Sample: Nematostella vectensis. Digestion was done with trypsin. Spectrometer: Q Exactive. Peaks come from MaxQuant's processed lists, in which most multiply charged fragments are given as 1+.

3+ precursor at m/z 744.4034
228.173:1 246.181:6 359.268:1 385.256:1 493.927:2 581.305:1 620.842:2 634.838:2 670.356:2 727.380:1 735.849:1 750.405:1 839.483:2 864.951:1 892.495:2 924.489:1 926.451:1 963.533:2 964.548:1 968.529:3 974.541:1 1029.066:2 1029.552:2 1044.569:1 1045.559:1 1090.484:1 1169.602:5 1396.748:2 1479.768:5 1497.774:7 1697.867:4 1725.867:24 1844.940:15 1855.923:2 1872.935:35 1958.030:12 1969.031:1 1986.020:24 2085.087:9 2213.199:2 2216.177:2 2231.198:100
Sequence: RRGQVLEESNVAGTPMFIVK (confident)
PTMs: none | Chemical formula: C97H163N29O29S | Error: -0.4 ppm | Bonds covered: 10 of 19 | Residues whose order the peaks leave open: R1-E7, S9-N10, G13-T14, P15-M16
Peak annotations:
p	2231.20
b17	1872.94
b16	1725.87
b18	1986.02
y17-NH3	1844.94
a18	1958.03
b19	2085.09
b14	1497.77
y2	246.18
b10	1169.60
b14-H2O	1479.77
a16	1697.87
b8	968.53
y8	892.50
b7	839.48
b11++	634.84
y9	963.53
b12++	670.36
b17-NH3	1855.92
y3	359.27